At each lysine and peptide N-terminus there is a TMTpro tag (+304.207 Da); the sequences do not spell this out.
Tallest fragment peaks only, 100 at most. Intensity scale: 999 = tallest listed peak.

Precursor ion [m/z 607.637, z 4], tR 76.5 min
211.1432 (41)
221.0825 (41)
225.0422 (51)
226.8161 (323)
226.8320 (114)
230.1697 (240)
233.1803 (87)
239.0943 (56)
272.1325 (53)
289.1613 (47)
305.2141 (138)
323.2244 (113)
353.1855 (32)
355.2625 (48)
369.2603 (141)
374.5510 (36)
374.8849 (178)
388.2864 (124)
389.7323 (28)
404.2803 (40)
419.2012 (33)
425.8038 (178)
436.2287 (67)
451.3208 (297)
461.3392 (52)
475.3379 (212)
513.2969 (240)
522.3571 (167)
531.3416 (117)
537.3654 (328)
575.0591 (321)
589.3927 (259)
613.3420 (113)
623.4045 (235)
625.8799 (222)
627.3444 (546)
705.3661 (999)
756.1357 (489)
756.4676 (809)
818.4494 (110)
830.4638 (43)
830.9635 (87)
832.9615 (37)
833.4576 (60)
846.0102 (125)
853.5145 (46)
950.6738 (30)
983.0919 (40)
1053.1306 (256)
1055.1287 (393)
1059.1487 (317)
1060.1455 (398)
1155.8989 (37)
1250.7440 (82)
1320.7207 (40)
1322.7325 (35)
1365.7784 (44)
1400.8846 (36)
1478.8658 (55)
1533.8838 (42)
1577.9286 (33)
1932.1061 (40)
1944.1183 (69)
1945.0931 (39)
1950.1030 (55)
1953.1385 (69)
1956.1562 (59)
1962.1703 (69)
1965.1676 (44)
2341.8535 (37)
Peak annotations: 705.3661 (y7); 537.3654 (b6+++); 575.0591 (b7+++); 589.3927 (b5++); 625.8799 (y9++); 475.3379 (b3++); 425.8038 (b2++); 369.2603 (b1++); 305.2141 (tag ion); 846.0102 (y13++); 818.4494 (y8); 1250.7440 (y9); 436.2287 (y4); 1478.8658 (y11); 272.1325 (y3-NH3); 289.1613 (y3); 1365.7784 (y10); 1577.9286 (y12); 419.2012 (y4-NH3); 353.1855 (y7++)
Plausible peptides:
  KLVLDKIPTAFGGR: near certain, 99%
Mods: only the fixed ones; Formula: C94[13C]21H194N22[15N]6O27; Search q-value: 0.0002; From protein: Long-chain fatty-acid-CoA ligase (Bd3149, Q6MIK6); Location: 328-341; Residues the ladder does not order: P8-A10, G12-R14

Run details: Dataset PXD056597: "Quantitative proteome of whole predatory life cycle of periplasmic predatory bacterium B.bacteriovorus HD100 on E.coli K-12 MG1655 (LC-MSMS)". The sample analysed here came from Bdellovibrio bacteriovorus HD100. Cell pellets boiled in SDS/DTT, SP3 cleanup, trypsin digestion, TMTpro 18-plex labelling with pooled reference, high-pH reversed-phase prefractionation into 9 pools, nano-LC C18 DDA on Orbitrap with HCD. Experimental condition: strain: HD100 and K-12 MG1655; material: cell pellet; genotype: wild type; medium: Ca/HEPES buffer. Peptides were produced with trypsin as the protease. Measurements were performed with Orbitrap Fusion Lumos as the instrument.